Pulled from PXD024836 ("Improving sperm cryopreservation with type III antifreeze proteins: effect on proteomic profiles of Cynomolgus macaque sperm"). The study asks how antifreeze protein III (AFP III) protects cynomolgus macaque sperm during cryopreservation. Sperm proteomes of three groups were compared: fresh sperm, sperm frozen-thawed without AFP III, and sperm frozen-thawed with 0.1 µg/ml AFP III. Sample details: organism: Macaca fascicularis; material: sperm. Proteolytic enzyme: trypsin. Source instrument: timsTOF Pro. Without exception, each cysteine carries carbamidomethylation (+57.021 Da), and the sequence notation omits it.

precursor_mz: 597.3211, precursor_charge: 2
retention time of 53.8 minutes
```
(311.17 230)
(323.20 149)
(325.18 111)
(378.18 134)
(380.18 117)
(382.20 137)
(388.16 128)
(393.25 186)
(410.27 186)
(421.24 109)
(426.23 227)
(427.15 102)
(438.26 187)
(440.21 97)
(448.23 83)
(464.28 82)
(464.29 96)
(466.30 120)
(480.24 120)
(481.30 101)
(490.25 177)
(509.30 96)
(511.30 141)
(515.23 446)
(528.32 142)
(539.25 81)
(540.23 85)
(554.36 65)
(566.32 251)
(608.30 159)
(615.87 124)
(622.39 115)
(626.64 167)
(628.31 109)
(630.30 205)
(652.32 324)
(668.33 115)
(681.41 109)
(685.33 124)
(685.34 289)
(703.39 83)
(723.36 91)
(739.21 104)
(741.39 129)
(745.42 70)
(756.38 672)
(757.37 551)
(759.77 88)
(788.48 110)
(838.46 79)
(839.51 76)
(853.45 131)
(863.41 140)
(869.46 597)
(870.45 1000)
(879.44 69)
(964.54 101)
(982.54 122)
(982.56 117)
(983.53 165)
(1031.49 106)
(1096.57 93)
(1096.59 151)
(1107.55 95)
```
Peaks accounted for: y3 +CAK 378.18; y4 +H 515.23; y6 +GI 685.34; y7 +A 756.38; y8 +L 869.46; y9 +L 982.56; y10 +N 1096.59; b3 +PNL 325.18; b4 +L 438.26; b6 +AG 566.32; y6-NH3 668.33; b4-NH3 421.24; b9-NH3^2 480.24; a4 410.27
Top hit: PNLLAGIHCAK (confidence 99%)
Modifications: only the fixed ones
Calculated mass: 1192.6387 Da
Error: -9.2 ppm
Share of listed intensity explained: 32%
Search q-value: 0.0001
Order taken from the database: C9-K11